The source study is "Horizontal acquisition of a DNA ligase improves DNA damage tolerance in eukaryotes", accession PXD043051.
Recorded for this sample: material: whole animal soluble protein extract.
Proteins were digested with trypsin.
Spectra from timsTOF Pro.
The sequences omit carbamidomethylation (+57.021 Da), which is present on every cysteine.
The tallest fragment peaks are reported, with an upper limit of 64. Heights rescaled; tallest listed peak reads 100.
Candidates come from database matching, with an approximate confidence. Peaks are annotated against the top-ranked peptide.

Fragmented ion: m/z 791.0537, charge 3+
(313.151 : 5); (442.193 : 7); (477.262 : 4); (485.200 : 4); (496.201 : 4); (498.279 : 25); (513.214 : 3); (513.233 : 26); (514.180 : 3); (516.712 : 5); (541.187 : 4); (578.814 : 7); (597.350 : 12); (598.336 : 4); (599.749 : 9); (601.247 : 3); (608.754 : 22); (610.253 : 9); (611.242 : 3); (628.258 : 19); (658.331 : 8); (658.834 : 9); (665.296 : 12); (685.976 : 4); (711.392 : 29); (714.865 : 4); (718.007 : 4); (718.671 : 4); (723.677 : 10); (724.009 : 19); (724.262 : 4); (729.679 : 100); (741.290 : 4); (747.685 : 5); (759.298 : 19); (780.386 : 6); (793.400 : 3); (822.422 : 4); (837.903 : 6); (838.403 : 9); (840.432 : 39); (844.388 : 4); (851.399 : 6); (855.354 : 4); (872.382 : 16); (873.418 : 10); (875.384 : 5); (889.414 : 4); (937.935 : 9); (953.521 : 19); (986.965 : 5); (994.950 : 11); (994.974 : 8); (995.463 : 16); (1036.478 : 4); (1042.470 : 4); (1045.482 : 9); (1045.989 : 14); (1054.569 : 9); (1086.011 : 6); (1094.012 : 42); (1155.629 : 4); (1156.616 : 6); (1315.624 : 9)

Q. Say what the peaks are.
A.
| m/z | ion |
|---|---|
| 498.279 | y4 |
| 597.350 | y5 |
| 711.392 | y6 |
| 840.432 | y7 |
| 953.521 | y8 |
| 477.262 | y8²⁺ |
| 1054.569 | y9 |
| 1155.629 | y10 |
| 1315.624 | y11 |
| 658.331 | y11²⁺ |
| 714.865 | y12²⁺ |
| 780.386 | y13²⁺ |
| 837.903 | y14²⁺ |
| 873.418 | y15²⁺ |
| 937.935 | y16²⁺ |
| 994.950 | y17²⁺ |
| 1045.482 | y18²⁺ |
| 1094.012 | y19²⁺ |
| 729.679 | y19³⁺ |
| 822.422 | y7-H2O |
| 1036.478 | y18-H2O²⁺ |
| 313.151 | int PTN |
| 442.193 | int PTNE |
| 513.233 | int PTNEA |
| 628.258 | int PTNEAD |
| 658.834 | y11²⁺+i |
| 838.403 | y14²⁺+i |
| 1045.989 | y18²⁺+i |

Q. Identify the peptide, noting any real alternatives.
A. AIPTNEADMLCTTIENVSHVR - firm